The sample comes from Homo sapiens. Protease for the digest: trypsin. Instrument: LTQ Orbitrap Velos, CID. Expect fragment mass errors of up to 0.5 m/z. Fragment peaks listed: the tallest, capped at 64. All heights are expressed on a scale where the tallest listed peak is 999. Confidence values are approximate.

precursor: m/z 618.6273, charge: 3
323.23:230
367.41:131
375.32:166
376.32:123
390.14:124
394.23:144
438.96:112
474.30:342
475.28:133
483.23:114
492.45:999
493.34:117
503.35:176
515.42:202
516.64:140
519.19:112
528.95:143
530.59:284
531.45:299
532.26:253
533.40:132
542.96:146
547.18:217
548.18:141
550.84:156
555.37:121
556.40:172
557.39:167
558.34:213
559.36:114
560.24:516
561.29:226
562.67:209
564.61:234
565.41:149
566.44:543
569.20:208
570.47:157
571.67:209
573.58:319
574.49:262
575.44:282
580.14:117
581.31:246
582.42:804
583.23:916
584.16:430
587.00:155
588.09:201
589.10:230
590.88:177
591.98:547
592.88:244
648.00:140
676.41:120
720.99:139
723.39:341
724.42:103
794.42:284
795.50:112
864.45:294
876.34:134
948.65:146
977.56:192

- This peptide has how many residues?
  It has 16 residues.

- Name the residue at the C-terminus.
  Lysine [K].

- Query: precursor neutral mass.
  The m/z less the proton mass (1.00728), all multiplied by 3, is 1852.860 Da.

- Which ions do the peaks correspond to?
  375.32 = b3, 390.14 = y2, 438.96 = b8^2, 474.30 = b9^2, 503.35 = y3, 560.24 = y4, 561.29 = y4 13C, 566.44 = b11^2, 648.00 = b12^2, 723.39 = y5, 724.42 = y5 13C, 794.42 = y6, 795.50 = y6 13C, 876.34 = b8

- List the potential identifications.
    LM(ox)NETTAVALAYGIY(ph)K: 99%